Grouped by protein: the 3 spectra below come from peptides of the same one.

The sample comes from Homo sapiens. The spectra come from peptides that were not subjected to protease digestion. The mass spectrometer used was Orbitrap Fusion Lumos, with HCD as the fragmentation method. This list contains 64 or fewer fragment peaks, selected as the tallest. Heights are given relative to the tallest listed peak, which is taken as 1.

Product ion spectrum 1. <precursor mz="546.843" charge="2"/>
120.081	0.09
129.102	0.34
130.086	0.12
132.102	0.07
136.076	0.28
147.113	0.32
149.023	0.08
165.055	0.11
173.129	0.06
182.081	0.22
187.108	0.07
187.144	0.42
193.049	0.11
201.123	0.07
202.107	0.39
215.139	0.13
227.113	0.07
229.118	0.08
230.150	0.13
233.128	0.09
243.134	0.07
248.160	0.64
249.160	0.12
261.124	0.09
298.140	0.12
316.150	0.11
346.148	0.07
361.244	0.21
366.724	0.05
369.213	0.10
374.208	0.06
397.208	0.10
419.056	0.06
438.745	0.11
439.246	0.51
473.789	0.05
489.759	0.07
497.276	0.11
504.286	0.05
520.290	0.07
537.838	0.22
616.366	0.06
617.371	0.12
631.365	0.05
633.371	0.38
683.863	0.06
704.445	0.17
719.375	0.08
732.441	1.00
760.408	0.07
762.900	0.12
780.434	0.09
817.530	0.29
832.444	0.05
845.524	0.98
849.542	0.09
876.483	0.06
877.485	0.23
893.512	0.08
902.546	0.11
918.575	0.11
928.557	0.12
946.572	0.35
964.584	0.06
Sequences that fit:
#1 SRYLLVLTK (99%)
Peak labels: 129.102 y1-H2O, 130.086 y1-NH3, 136.076 imm(Y), 147.113 y1, 187.144 int LT-CO, 215.139 int LT, 227.113 b2-NH3, 230.150 y2-H2O, 248.160 y2, 361.244 y3, 366.724 b6++, 473.789 b8++, 520.290 b4, 537.838 prec-H2O++, 633.371 b5, 704.445 a6, 732.441 b6, 817.530 a7, 845.524 b7, 849.542 y7, 918.575 a8, 928.557 b8-H2O, 946.572 b8

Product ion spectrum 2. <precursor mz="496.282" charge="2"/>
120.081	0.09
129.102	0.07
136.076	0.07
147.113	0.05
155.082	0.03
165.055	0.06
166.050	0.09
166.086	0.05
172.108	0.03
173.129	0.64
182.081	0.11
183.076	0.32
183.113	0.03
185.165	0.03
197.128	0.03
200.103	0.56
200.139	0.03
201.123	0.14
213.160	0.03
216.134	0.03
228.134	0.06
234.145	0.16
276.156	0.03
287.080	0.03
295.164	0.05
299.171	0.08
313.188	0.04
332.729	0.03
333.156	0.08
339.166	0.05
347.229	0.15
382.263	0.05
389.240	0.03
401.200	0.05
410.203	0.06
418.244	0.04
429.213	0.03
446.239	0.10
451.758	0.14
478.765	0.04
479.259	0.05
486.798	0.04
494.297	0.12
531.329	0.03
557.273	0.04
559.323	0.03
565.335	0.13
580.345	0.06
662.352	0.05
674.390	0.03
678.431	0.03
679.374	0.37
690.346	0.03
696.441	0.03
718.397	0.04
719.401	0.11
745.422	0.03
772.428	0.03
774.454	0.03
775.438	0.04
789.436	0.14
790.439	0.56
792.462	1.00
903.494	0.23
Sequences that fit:
#1 AQLNAFLSK (99%)
Peak labels: 120.081 imm(F), 129.102 y1-H2O, 147.113 y1, 172.108 a2, 173.129 int LS-CO, 183.076 b2-NH3, 183.113 int LS-H2O, 200.103 b2, 200.139 int LN-CO, 201.123 int LS, 216.134 y2-H2O, 228.134 int LN, 234.145 y2, 299.171 int LNA, 313.188 b3, 333.156 int NAF, 347.229 y3, 410.203 b4-NH3, 446.239 int LNAF, 451.758 y8-H2O++, 494.297 y4, 565.335 y5, 662.352 y6-NH3, 679.374 y6, 774.454 y7-H2O, 775.438 y7-NH3, 792.462 y7, 903.494 y8-NH3

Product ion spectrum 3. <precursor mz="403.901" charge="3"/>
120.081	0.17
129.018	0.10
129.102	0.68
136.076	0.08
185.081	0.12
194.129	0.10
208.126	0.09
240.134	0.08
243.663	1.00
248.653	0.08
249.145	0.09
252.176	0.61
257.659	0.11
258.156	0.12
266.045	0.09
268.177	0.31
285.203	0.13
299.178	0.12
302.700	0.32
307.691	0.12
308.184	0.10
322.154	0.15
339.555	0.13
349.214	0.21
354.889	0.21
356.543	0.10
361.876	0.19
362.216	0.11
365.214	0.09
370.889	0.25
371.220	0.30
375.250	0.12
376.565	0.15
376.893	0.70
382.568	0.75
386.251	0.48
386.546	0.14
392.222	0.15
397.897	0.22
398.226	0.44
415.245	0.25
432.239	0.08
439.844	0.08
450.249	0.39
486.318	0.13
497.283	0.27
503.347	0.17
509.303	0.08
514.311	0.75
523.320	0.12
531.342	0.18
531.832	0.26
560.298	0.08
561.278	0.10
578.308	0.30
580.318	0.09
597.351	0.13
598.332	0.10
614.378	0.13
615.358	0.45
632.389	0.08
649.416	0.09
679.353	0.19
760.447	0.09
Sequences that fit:
#1 KRFVTQKRM(ox) (99%)
Peak labels: 120.081 imm(F), 208.126 b3-NH3++, 257.659 b4-NH3++, 258.156 y2-CH4SO, 268.177 b2-NH3, 285.203 b2, 307.691 b5-H2O++, 308.184 b5-NH3++, 322.154 y2, 382.568 prec-CH4SO+++, 386.251 y3-CH4SO, 397.897 prec-H2O+++, 398.226 prec-NH3+++, 415.245 b3-NH3, 432.239 y3-H2O, 450.249 y3, 503.347 a4, 514.311 b4-NH3, 531.342 b4, 560.298 y4-H2O, 561.278 y4-NH3, 578.308 y4, 614.378 b5-H2O, 615.358 b5-NH3, 632.389 b5, 679.353 y5, 760.447 b6

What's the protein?
E3 ubiquitin-protein ligase RNF213 (RNF213, Q63HN8).